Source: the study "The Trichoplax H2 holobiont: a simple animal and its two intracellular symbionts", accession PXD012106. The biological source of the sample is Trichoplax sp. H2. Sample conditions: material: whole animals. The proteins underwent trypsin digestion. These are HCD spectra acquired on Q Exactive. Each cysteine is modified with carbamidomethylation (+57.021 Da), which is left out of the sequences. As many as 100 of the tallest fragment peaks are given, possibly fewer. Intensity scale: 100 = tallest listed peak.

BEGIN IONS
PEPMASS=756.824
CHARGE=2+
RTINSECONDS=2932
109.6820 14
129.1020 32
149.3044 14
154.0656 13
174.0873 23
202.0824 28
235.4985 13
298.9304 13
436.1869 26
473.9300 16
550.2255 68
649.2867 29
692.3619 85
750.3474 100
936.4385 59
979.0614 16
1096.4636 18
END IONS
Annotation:
129.1020,y1-H2O
174.0873,a2
202.0824,b2
436.1869,y3
550.2255,y4
649.2867,y5
750.3474,y6
936.4385,y8
1096.4636,y9
Top hit: NSTNCSVTVNCEK
Match probability: 0.99
PTMs: only the fixed ones; Chemical formula: C57H97N19O25S2; Calculated mass: 1511.6344 Da; Share of listed intensity explained: 67%; Source protein: AP-3 complex subunit beta (TRIADDRAFT_30877, B3S805); Location: 990-1002; Observed mass: 1511.633 Da